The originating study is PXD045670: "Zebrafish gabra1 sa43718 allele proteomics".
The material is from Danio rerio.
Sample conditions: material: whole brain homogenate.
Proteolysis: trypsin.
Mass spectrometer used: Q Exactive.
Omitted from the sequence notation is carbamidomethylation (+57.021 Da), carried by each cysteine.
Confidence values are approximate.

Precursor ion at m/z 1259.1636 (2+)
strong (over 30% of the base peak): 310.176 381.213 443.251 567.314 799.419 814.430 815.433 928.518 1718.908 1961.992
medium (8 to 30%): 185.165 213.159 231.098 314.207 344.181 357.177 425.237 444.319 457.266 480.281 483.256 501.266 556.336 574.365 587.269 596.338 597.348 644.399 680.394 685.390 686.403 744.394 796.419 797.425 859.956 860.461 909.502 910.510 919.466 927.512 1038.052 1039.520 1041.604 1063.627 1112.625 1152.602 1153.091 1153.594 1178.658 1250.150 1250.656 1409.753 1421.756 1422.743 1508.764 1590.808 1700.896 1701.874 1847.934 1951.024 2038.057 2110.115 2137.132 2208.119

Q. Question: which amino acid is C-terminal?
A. Lysine, written K.

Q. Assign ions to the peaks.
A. 310.176 is y2; 381.213 is y3; 480.281 is y4; 567.314 is y5; 680.394 is y6; 1063.627 is y9; 1178.658 is y10; 1508.764 is y13; 1718.908 is y15; 859.956 is y15^2; 1847.934 is y16; 1961.992 is y17; 1038.052 is y18^2; 1153.091 is y20^2; 213.159 is b2; 314.207 is b3; 443.251 is b4; 556.336 is b5; 799.419 is b7; 919.466 is b16^2; 1951.024 is b17; 2038.057 is b18; 2137.132 is b19; 1700.896 is y15-H2O; 1701.874 is y15-NH3; 425.237 is b4-H2O; 185.165 is a2; 1250.150 is precursor-H2O^2; 1250.656 is precursor-NH3^2; 231.098 is internal TE; 344.181 is internal TEL; 357.177 is internal ELN; 860.461 is y15^2+i; 1153.594 is y20^2+i

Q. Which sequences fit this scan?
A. LVTELNEPLSNEDRNLLSVAYK
Probability correct: 99%
Alternatives: none close